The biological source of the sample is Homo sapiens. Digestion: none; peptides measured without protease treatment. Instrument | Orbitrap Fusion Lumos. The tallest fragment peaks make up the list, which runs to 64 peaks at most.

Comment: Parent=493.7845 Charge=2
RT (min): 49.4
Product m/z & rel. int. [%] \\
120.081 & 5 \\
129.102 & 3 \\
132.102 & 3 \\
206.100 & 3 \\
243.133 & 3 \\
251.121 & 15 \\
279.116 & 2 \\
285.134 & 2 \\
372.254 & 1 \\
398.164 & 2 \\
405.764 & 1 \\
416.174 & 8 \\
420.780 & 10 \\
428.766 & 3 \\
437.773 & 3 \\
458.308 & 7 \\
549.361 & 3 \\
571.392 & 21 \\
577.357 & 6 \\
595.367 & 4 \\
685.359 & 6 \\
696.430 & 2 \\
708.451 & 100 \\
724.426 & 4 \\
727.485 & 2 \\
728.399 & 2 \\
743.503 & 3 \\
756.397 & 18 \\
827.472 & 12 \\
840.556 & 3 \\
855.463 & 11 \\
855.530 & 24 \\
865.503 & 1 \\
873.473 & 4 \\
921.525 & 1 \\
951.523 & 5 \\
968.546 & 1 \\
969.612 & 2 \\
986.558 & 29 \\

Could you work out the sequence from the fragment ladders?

Precursor (2+) at m/z 493.7845: neutral mass 985.554 Da.

Stepping through the y ions from the C-terminus, beginning from water plus a proton (19.018):
y1 132.102: +113.084 = L/I
y ion 458.308: +326.206 = an unread stretch
y ion 571.392: +113.084 = L/I
y ion 708.451: +137.059 = H
Intact peptide (MH+) less the final y ion: 278.11 = a gap that fits F + M (order open)

b series read N-terminus first; origin at a proton (1.007):
b2 279.116: +278.109 = a gap that fits D + Y, or F + M (order open)
b3 416.174: +137.058 = H
b5 685.359: +269.185 = a gap that fits L/I + R (order open)
b6 756.397: +71.038 = A
b7 855.463: +99.066 = V
From the last b ion to the whole peptide (MH+, less water): 113.09 = L/I

Between the cleavages of b 685.359 and y 458.308, by the precursor mass: 156.10 = R

These steps get as far as [278.109 Da]HLRAVL, leaving the gaps open. Each L may be isoleucine.

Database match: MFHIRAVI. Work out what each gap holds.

278.109: MF, 278.109 by calculation
Its calculated mass is 985.553 Da, and the precursor gives 985.554.

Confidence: 99%
Assignments: y1 at 132.102, y4 at 458.308, y5 at 571.392, y6 at 708.451, b2 at 279.116, b3 at 416.174, b5 at 685.359, b6 at 756.397, b7 at 855.463, b3-H2O at 398.164, a2 at 251.121, a6 at 728.399, a7 at 827.472, p at 986.558, FH internal at 285.134, imm F at 120.081